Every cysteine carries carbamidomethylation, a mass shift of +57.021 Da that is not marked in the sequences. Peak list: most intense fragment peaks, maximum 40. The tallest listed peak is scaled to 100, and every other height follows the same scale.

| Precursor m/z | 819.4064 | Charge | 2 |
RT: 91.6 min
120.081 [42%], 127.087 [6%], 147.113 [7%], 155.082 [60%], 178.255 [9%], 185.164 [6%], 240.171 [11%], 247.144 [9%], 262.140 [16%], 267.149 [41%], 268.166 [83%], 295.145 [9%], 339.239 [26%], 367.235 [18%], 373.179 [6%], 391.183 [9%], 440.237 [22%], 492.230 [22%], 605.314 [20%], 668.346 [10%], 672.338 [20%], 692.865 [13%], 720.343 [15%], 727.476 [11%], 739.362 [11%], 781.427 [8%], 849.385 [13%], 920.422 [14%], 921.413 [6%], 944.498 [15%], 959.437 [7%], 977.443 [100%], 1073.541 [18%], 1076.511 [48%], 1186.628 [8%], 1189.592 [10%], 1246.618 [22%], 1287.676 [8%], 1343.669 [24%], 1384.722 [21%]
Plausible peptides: {"FFPGLVGAEDLTEDK": 0.99}
Elemental formula: C75H112N16O25 | Bonds covered: 13 of 14 | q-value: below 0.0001 | Precursor neutral mass: 1636.798 Da
Fragment matches:
120.081: Imm-F
127.087: int. PG-28
147.113: y1
155.082: int. PG
262.140: y2
267.149: a2
268.166: int. PGL
295.145: b2
367.235: int. PGLV
391.183: y3
492.230: y4
605.314: y5
672.338: y13(2+)
720.343: y6
849.385: y7
920.422: y8
959.437: y9-18
977.443: y9
1076.511: y10
1189.592: y11
1246.618: y12
1343.669: y13

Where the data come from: Origin (species): Moorella thermoacetica ATCC 39073. Sample conditions: strain: ATCC 39073. Proteins were subjected to digestion with trypsin. MS/MS on Orbitrap Fusion Lumos, fragmentation by HCD.